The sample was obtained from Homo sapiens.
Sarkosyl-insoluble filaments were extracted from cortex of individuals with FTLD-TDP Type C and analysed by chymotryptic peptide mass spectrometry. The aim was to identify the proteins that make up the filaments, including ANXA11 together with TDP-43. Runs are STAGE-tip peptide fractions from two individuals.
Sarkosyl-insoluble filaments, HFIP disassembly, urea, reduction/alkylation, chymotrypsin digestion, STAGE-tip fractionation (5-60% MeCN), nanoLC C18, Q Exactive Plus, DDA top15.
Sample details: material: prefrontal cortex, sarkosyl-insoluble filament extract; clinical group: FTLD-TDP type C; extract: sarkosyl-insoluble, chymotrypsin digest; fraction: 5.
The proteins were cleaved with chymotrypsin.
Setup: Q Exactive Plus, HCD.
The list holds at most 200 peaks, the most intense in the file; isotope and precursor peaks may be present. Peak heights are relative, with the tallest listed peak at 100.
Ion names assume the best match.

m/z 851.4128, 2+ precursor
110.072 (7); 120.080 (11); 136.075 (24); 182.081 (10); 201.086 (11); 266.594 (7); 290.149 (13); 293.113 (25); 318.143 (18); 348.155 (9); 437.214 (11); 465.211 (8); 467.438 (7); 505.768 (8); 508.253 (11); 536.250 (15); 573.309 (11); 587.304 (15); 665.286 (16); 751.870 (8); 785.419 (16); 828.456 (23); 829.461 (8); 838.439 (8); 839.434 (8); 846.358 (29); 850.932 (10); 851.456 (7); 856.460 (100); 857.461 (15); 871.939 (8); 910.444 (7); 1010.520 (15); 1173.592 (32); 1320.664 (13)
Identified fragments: y1 +Y = 182.081; y7 = 846.358; y14++ = 751.870; b8 = 785.419; b9 +A = 856.460; b11 +PG = 1010.520; b11++ = 505.768; b12 +Y = 1173.592; b12++ = 587.304; b13 +F = 1320.664; y2-H2O = 293.113; b9-H2O = 838.439; AE internal = 201.086; PGY internal = 318.143; FAE internal = 348.155; PGYF internal = 465.211; PGYFA internal = 536.250; PGYFAE internal = 665.286; immonium F = 120.080; immonium Y = 136.075; b9 isotope = 857.461
First choice: QAIRASSAAPGYFAEY
Match probability: 90%
Modified residues: none
Chemical formula: C77H112N20O24
Explained intensity: 75%
Bonds covered: 7 of 15
Order not shown by the fragments: Q1-A2, I3-A8, P10-G11, A14-E15